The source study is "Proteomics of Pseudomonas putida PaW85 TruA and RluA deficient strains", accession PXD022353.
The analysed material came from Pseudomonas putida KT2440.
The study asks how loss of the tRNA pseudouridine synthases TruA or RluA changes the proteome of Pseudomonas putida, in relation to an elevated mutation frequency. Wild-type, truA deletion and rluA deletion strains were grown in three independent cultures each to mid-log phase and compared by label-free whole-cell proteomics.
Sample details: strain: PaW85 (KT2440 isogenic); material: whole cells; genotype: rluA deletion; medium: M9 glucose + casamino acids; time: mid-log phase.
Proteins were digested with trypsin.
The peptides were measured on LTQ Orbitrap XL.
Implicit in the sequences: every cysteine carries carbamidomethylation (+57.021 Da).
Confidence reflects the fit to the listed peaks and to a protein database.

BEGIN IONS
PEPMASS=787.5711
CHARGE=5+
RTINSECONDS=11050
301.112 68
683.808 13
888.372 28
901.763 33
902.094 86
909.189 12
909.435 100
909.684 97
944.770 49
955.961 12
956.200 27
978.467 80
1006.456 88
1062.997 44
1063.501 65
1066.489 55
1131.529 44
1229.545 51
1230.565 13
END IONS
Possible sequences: {"NGEWDKGTLTEDNVLHISEGSTALHYGQQCFEGLK": "probable"}
Chemical formula: C170H257N47O59S
Theoretical neutral mass: 3932.8275 Da
Precursor error: -2.1 ppm
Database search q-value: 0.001
Protein match: Branched-chain-amino-acid aminotransferase (ilvE, Q88H54)
Protein positions: 28-62
Taxon: Pseudomonas putida
Neutral mass: 3932.819 Da
Order taken from the database: N1-E3, W4-T8, D12-L15, S18-L24, G27-K35
Annotation: 1006.456 is y18++, 902.094 is y24+++ isotope, 978.467 is y26+++, 301.112 is b3+, 1063.501 is y19++ isotope, 1066.489 is y9+, 1229.545 is y10+, 944.770 is y25+++, 1062.997 is y19++, 1131.529 is y20++, 901.763 is y24+++, 888.372 is b8+, 683.808 is y11++